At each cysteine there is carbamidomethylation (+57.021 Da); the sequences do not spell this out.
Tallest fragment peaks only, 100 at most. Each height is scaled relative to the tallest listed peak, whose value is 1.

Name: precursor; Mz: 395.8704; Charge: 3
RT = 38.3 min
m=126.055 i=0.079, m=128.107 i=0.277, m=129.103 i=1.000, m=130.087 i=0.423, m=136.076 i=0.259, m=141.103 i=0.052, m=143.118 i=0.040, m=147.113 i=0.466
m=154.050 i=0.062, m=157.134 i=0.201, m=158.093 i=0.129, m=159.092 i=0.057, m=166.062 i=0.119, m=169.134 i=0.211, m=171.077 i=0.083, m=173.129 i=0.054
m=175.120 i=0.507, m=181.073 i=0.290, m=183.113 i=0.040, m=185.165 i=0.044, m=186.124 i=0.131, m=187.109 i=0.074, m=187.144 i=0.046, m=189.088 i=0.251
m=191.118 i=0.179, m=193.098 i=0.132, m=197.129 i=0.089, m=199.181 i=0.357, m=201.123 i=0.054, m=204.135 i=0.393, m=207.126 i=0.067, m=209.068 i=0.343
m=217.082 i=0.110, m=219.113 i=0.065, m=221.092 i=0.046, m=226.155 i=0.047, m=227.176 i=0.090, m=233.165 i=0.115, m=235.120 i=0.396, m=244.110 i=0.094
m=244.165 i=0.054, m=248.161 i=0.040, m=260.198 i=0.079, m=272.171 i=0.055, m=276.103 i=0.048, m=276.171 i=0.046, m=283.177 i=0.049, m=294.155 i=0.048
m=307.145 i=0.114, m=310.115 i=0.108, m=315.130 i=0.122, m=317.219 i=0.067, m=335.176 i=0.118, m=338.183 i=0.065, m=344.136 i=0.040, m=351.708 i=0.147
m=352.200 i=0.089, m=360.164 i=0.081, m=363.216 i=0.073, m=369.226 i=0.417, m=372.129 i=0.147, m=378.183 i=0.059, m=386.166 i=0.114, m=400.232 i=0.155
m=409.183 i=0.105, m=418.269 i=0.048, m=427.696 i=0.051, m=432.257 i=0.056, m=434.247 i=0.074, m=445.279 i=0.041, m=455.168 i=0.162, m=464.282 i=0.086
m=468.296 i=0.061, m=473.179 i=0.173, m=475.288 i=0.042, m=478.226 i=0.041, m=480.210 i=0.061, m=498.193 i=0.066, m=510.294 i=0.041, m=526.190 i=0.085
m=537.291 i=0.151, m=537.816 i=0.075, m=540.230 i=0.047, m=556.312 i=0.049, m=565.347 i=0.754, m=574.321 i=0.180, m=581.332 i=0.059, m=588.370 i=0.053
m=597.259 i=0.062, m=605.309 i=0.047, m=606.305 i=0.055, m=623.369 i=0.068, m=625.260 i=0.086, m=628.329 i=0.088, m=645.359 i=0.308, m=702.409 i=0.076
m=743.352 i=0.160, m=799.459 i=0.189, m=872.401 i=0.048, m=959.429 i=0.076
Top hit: IISEDGHVMGK - 99%
Modifications: none | Molecular formula: C50H84N14O17S | Theoretical neutral mass: 1184.5860 Da | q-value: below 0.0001 | Order not shown by the fragments: G6-H7
Peak annotations: 129.10 = y1-H2O; 147.11 = y1; 130.09 = y1-NH3; 204.14 = y2; 199.18 = a2; 743.35 = y7; 186.12 = y2-H2O; 335.18 = y3; 227.18 = b2; 628.33 = y6; 959.43 = y9; 187.11 = y2-NH3; 434.25 = y4; 427.70 = y8-H2O^2; 872.40 = y8
Likely co-fragmented peptide: LFKPHPVPPR, charge 3, m/z 396.57; its peaks: 175.12 = y1; 272.17 = y2; 369.23 = y3; 468.30 = y4; 565.35 = y5; 623.37 = b5; 702.41 = y6; 799.46 = y7

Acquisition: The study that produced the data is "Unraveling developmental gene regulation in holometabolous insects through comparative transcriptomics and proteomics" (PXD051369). Sample: Bombyx mori. Conditions of this sample: material: whole animal; time: pupa, day 3 post-pupation; stage: pupa. Digestion was done with trypsin. Instrument = Orbitrap Exploris 480; fragmentation = HCD.